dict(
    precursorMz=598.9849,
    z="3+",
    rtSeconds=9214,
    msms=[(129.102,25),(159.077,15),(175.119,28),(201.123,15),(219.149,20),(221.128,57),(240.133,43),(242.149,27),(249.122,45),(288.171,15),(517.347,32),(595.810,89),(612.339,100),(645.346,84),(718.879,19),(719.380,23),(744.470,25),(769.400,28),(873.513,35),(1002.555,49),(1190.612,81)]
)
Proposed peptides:
1. GTVTFVGMEENITIKR (0.99)
Mods: none
Elemental formula: C78H131N21O25S
Calculated monoisotopic mass: 1793.9346 Da
Species: Pseudomonas putida
Neutral mass: 1793.933 Da
Order not shown by the fragments: G1-T2, G7-M8, N11-I12, T13-K15
Identified fragments: y1 at 175.119, y4 at 517.347, y6 at 744.470, y7 at 873.513, y8 at 1002.555, y10 at 1190.612, y10++ at 595.810, y11++ at 645.346, y12++ at 718.879, y13++ at 769.400, b2 at 159.077, b3-H2O at 240.133, int. TV at 201.123, int. TF-CO at 221.128, int. TF at 249.122, y12++ M+1 at 719.380

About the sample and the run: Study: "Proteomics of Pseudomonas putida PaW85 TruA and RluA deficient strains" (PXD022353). Species sampled: Pseudomonas putida KT2440. The sample: strain: PaW85 (KT2440 isogenic); material: whole cells; genotype: wild type; medium: M9 glucose + casamino acids; time: mid-log phase. Digest: trypsin. Acquired on LTQ Orbitrap XL.